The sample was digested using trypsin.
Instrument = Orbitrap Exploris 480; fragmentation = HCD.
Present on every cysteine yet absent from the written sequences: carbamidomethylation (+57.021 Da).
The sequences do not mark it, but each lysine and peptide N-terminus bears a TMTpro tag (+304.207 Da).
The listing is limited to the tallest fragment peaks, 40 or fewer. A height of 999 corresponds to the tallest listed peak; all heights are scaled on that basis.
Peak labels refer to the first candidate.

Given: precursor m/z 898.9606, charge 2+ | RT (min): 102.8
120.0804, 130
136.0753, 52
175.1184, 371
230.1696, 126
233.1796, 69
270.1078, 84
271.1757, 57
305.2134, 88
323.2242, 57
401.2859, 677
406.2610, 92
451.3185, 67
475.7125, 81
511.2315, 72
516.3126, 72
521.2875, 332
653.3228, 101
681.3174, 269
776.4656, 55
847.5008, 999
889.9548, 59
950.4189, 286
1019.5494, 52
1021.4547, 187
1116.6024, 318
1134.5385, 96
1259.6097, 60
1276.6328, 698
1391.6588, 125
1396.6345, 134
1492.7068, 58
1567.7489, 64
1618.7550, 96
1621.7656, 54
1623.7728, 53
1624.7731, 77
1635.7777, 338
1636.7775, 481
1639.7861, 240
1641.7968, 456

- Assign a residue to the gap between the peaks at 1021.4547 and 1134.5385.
  A difference of 113.0838 is observed; it matches leucine or isoleucine (L/I), residue mass 113.0841.

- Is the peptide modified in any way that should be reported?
  No reportable modification.

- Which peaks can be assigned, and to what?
  175.1184 y(1)
401.2859 y(3)
516.3126 y(4)
776.4656 y(6)
847.5008 y(7)
1019.5494 y(9)
1116.6024 y(10)
1276.6328 y(11)
1391.6588 y(12)
406.2610 b(1)
521.2875 b(2)
681.3174 b(3)
950.4189 b(6)
1021.4547 b(7)
1134.5385 b(8)
1396.6345 b(10)
271.1757 y(2)-NH3
1259.6097 y(11)-NH3
653.3228 a(3)
889.9548 p-H2O²⁺
270.1078 internal PGD
120.0804 imm F
305.2134 whole tag

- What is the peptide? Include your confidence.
  TDCPGDALFDLLR 99%

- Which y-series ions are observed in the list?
  y1, y3, y4, y6, y7, y9, y10, y11 and y12.